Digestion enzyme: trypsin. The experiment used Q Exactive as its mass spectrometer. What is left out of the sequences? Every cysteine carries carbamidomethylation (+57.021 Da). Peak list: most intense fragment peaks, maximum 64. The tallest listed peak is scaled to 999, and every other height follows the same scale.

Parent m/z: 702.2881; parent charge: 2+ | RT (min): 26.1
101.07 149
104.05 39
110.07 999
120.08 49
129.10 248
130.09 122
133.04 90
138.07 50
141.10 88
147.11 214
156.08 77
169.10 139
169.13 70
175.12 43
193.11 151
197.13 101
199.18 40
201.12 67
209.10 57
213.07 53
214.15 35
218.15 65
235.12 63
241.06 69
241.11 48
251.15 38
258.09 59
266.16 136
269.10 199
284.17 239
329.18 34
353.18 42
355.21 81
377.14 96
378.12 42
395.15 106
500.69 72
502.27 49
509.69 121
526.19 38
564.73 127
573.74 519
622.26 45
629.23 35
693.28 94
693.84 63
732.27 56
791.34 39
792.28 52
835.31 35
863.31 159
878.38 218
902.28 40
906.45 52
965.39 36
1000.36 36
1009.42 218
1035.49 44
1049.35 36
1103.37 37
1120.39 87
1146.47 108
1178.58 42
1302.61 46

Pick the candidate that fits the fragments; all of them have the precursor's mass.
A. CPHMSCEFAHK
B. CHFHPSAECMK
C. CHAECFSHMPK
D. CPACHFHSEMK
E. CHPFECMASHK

Result: A, CPHMSCEFAHK. Matched b and y ions by option: 17 for A, 3 for B, 3 for C, 6 for D and 7 for E.

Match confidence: very strong, 99%
Peaks accounted for: imm. H at 110.07 | y9²⁺ at 573.74 | y1-H2O at 129.10 | y2 at 284.17 | y8 at 1009.42 | y7 at 878.38 | y1 at 147.11 | internal-HM at 269.10 | y2-H2O at 266.16 | y9-H2O²⁺ at 564.73 | y1-NH3 at 130.09 | y9 at 1146.47 | b3 at 395.15 | b3-H2O at 377.14 | parent-H2O²⁺ at 693.28 | a1 at 133.04 | b9 at 1120.39 | y3 at 355.21 | internal-PH at 235.12 | b2 at 258.09 | internal-AH at 209.10 | y4 at 502.27 | imm. F at 120.08 | internal-HM-CO at 241.11 | y10²⁺ at 622.26 | b6-H2O²⁺ at 378.12 | b7 at 902.28 | imm. M at 104.05 | y6 at 791.34 | b4 at 526.19 | b8 at 1049.35 | b10²⁺ at 629.23